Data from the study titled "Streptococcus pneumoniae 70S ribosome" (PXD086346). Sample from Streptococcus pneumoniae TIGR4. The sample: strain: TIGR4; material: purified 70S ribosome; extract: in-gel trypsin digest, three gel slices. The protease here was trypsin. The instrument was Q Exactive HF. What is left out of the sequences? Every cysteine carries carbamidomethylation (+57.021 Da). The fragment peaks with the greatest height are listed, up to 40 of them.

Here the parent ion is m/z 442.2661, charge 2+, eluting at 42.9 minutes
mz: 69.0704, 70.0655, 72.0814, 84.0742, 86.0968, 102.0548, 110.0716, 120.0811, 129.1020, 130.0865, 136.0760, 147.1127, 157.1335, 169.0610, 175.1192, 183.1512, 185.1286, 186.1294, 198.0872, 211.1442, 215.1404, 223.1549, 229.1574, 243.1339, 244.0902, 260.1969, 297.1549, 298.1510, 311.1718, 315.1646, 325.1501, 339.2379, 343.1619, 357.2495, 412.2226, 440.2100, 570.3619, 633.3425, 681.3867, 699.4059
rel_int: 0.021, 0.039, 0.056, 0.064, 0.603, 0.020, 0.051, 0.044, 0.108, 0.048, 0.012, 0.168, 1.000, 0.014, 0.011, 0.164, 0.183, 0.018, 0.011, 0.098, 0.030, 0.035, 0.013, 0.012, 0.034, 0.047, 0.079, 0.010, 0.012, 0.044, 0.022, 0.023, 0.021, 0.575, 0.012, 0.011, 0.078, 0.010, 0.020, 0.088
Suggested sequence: AIEGGVPIK
Certainty: 0.99
PTMs: none | Elemental formula: C40H70N10O12 | Monoisotopic mass: 882.5175 Da | Bonds covered: 5 of 8 | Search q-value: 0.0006 | From protein: PTS system mannose-specific EIIAB component (manL, A0A0H2UN99) | Location: 261-269 | Taxon: Streptococcus pneumoniae | Measured neutral mass: 882.518 Da
Annotated peaks: 70.07 immonium P; 72.08 immonium V; 86.10 immonium L/I; 102.05 immonium E; 129.10 y1-H2O; 130.09 y1-NH3; 147.11 y1; 157.13 a2; 183.15 int(PI-CO); 185.13 b2; 211.14 int(PI); 215.14 int(IE-CO); 243.13 int(IE); 260.20 y2; 311.17 int(GGVP); 339.24 y3-H2O; 343.16 int(EGGV); 357.25 y3; 570.36 y6; 681.39 y7-H2O; 699.41 y7